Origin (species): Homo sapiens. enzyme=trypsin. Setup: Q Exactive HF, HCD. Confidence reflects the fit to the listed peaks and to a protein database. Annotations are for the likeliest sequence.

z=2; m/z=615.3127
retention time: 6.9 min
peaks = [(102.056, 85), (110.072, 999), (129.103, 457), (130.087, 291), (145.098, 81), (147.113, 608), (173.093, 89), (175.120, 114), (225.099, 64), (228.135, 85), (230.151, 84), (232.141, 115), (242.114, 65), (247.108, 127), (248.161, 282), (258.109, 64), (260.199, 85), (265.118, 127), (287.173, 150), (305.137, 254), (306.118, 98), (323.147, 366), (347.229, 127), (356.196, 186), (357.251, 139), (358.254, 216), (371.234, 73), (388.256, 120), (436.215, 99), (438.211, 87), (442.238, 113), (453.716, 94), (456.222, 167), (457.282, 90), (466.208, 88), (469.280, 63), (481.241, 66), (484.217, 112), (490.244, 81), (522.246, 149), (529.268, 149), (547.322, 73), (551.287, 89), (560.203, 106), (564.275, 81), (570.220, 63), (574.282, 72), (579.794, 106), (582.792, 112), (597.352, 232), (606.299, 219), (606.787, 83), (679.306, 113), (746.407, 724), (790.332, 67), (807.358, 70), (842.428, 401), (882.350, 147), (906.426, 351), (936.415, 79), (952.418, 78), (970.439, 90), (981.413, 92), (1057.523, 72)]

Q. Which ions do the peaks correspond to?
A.
  147.113 y1+ +K
  260.199 y2+ +L
  347.229 y3+ +S
  746.407 y7+
  442.238 y8++ +H
  1057.523 y10+ +SS
  529.268 y10++
  579.794 y11++ +T
  173.093 b2+ +AT
  484.217 b5+ +SSH
  129.103 y1-H2O+
  130.087 y1-NH3+
  242.114 b3-H2O+
  466.208 b5-H2O+
  952.418 b10-H2O+
  145.098 a2+
  456.222 a5+
  225.099 internal SH
  110.072 imm H

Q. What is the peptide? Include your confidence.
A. ATSSHPNSTSLK
Certainty: 99%
Close rivals: none found
Likely also present: ANHPM(ox)DAEVTK [z=2] - y2+ 248.161, b3+ 323.147, b8+ 882.350, y8+ 906.426, b9+ 981.413